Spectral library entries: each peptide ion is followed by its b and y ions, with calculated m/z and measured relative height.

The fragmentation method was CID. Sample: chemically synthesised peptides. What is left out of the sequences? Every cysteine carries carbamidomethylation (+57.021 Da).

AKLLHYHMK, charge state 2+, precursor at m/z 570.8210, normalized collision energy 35
200.139/19 b2
278.153/25 y2
282.187/2 b5(2+)
289.641/4 y4(2+)
313.223/23 b3
358.171/6 y5(2+)
363.719/6 b6(2+)
414.713/15 y6(2+)
415.212/27 y3
426.307/30 b4
432.248/17 b7(2+)
471.255/55 y7(2+)
497.768/52 b8(2+)
535.302/44 y8(2+)
563.366/56 b5
578.276/39 y4
715.334/100 y5
726.430/27 b6
828.419/96 y6
863.489/49 b7
941.503/99 y7
994.529/59 b8
1069.598/1 y8

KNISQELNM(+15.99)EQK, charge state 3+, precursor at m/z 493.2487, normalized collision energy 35
147.113/9 y1
222.134/3 b4(2+)
243.145/5 b2
275.171/6 y2
276.128/14 y4(2+)
286.164/3 b5(2+)
333.150/22 y5(2+)
350.685/24 b6(2+)
356.229/24 b3
389.692/30 y6(2+)
404.214/10 y3
407.227/90 b7(2+)
443.261/16 b4
454.213/36 y7(2+)
464.248/20 b8(2+)
518.242/6 y8(2+)
537.766/11 b9(2+)
551.249/17 y4
561.758/26 y9(2+)
571.320/65 b5
602.287/20 b10(2+)
665.292/100 y5
666.317/100 b11(2+)
675.322/11 y11(2+)
700.362/46 b6
778.376/17 y6
813.446/11 b7
907.419/8 y7
927.489/1 b8

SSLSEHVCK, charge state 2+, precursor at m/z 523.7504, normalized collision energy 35
147.113/1 y1
175.071/6 b2
272.139/3 y4(2+)
288.155/4 b3
307.143/35 y2
321.148/1 b6(2+)
336.660/1 y5(2+)
370.682/1 b7(2+)
375.187/5 b4
380.176/10 y6(2+)
406.212/23 y3
436.718/100 y7(2+)
480.234/27 y8(2+)
504.230/4 b5
543.271/33 y4
641.289/17 b6
672.313/29 y5
740.357/35 b7
759.345/98 y6
872.429/26 y7
900.388/28 b8
959.461/1 y8

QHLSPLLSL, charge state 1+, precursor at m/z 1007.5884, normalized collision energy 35
332.218/1 y3
379.209/6 b3
445.302/1 y4
466.241/10 b4
542.355/100 y5
563.294/1 b5
629.387/37 y6
676.378/17 b6
742.471/17 y7
789.462/81 b7
876.494/57 b8
879.530/8 y8

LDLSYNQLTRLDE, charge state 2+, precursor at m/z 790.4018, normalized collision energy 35
229.118/2 b2
263.087/7 y2
342.202/3 b3
376.171/9 y3
429.234/3 b4
532.273/30 y4
576.288/1 y9(2+)
592.298/6 b5
602.820/38 b10(2+)
619.804/1 y10(2+)
633.320/28 y5
659.362/13 b11(2+)
676.346/12 y11(2+)
706.341/5 b6
716.875/100 b12(2+)
733.860/2 y12(2+)
746.404/18 y6
834.399/6 b7
874.463/7 y7
947.483/10 b8
988.506/23 y8
1048.531/10 b9
1151.569/12 y9
1204.632/34 b10
1238.601/13 y10
1317.716/20 b11
1351.685/1 y11
1432.743/1 b12
1466.712/1 y12

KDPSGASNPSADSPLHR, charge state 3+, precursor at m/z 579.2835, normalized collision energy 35
171.095/1 b3(2+)
175.119/2 y1
213.135/1 y3(2+)
243.121/1 b5(2+)
244.129/6 b2
261.661/3 y4(2+)
305.177/8 y5(2+)
312.178/3 y2
341.182/1 b3
362.690/2 y6(2+)
398.209/2 y7(2+)
425.262/3 y3
427.704/1 b9(2+)
428.214/3 b4
441.725/1 y8(2+)
471.220/5 b10(2+)
485.235/2 b5
490.251/18 y9(2+)
506.738/4 b11(2+)
522.315/18 y4
547.273/3 y10(2+)
556.273/6 b6
564.252/6 b12(2+)
590.789/2 y11(2+)
607.768/5 b13(2+)
609.347/14 y5
626.307/2 y12(2+)
643.305/2 b7
654.818/5 y13(2+)
656.294/1 b14(2+)
698.334/5 y14(2+)
712.836/1 b15(2+)
724.374/19 y6
746.861/100 y15(2+)
757.348/19 b8
781.366/9 b16(2+)
795.411/26 y7
804.374/36 y16(2+)
854.400/1 b9
882.443/4 y8
941.432/2 b10
979.496/7 y9
1012.469/2 b11
1093.538/1 y10
1127.496/3 b12
1180.571/1 y11
1214.528/1 b13
1308.629/1 y13
1424.665/1 b15

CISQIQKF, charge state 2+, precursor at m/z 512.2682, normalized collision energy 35
166.086/5 y1
268.166/1 y4(2+)
274.122/22 b2
294.181/36 y2
361.154/5 b3
375.711/1 y6(2+)
422.240/16 y3
429.729/13 b7(2+)
432.253/1 y7(2+)
489.213/22 b4
535.324/11 y4
602.297/24 b5
663.382/6 y5
730.355/51 b6
750.414/100 y6
858.450/11 b7
863.499/1 y7

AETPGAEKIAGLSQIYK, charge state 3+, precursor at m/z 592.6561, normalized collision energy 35
201.087/7 b2
212.134/1 y3(2+)
276.163/1 y4(2+)
302.135/11 b3
310.176/4 y2
319.679/1 y5(2+)
376.221/2 y6(2+)
392.695/1 b8(2+)
399.187/1 b4
404.732/2 y7(2+)
423.260/1 y3
440.250/10 y8(2+)
449.237/2 b9(2+)
456.209/1 b5
484.756/9 b10(2+)
496.792/1 y9(2+)
513.267/2 b11(2+)
527.246/1 b6
551.319/2 y4
560.840/9 y10(2+)
569.809/5 b12(2+)
613.325/1 b13(2+)
625.361/1 y11(2+)
638.351/9 y5
656.289/1 b7
660.880/2 y12(2+)
677.354/1 b14(2+)
689.390/16 y13(2+)
733.896/3 b15(2+)
737.917/100 y14(2+)
751.435/3 y6
784.384/1 b8
788.441/50 y15(2+)
808.456/18 y7
815.428/2 b16(2+)
852.962/1 y16(2+)
879.493/7 y8
897.468/2 b9
968.505/1 b10
992.578/1 y9
1025.526/1 b11
1120.672/1 y10
1138.610/1 b12
1320.752/1 y12